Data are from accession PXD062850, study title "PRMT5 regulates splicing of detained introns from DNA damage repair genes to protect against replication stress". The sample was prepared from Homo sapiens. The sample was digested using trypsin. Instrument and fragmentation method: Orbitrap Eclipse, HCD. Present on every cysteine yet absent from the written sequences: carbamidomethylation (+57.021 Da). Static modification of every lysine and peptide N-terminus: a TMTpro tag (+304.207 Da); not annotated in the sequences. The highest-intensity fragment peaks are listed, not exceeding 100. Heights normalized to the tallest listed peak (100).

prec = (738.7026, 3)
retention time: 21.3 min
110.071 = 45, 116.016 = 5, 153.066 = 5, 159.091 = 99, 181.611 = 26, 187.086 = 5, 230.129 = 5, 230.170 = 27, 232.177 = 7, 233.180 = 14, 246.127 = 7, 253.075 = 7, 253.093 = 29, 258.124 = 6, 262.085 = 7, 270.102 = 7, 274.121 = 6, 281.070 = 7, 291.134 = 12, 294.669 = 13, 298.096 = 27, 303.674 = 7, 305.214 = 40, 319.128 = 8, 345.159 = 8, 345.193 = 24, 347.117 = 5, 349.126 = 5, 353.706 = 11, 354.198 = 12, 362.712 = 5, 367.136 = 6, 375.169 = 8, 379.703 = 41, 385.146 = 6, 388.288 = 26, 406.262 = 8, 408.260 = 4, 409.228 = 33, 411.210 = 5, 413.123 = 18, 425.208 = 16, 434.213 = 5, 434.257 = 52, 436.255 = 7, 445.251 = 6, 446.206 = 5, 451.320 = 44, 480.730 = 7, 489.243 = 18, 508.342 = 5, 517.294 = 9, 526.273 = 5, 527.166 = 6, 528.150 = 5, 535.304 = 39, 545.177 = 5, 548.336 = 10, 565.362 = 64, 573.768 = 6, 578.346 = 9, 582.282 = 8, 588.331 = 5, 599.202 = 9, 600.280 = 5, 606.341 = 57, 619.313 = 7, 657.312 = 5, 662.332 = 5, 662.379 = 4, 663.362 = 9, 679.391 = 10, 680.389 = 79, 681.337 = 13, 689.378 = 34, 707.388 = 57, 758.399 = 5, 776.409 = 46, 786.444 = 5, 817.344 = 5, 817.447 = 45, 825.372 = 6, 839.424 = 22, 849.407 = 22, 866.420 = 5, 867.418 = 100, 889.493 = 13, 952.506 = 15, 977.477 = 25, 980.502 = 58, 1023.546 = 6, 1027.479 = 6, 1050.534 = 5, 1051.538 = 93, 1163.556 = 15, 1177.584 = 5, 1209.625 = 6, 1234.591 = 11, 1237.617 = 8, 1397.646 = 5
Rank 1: ETATCLAWCHDNK
ID confidence: firm, 99%
Alternative assignments: none
Modified residues: only the fixed ones
Formula: C82[13C]14H150N22[15N]4O29S2
Calculated monoisotopic mass: 2213.0855 Da
Error: +0.2 ppm
Intensity explained: 74%
Protein match: E3 ubiquitin-protein transferase MAEA (MAEA, Q7L5Y9)
Residues: 174-186
Protein's organism: Homo sapiens
Observed mass: 2213.086 Da
Stretches of unproven order: none
Marked peaks:
110.071,Imm-H
159.091,Imm-W
230.129,internal AW-CO
246.127,internal CL-CO
253.093,internal HD
258.124,internal AW
262.085,internal TC
270.102,internal CH-CO
274.121,internal CL
298.096,internal CH
305.214,tag ion
345.159,internal CLA
347.117,internal WC
367.136,internal HDN
375.169,internal TCL
406.262,a1
409.228,y4²⁺
413.123,internal CHD
434.257,b1
446.206,internal ATCL
451.320,y1
480.730,y5-NH3²⁺
489.243,y5²⁺
517.294,b2-H2O
527.166,internal CHDN
535.304,b2
548.336,y2-NH3
565.362,y2
573.768,y6-NH3²⁺
578.346,a3
582.282,y6²⁺
588.331,b3-H2O
599.202,internal WCHD
606.341,b3
662.379,y3-H2O
663.362,y3-NH3
679.391,a4
680.389,y3
689.378,b4-H2O
707.388,b4
817.447,y4
825.372,b11²⁺
839.424,a5
849.407,b5-H2O
867.418,b5
952.506,a6
977.477,y5
980.502,b6
1023.546,a7
1051.538,b7
1163.556,y6
1209.625,a8
1234.591,y7
1237.617,b8
1397.646,b9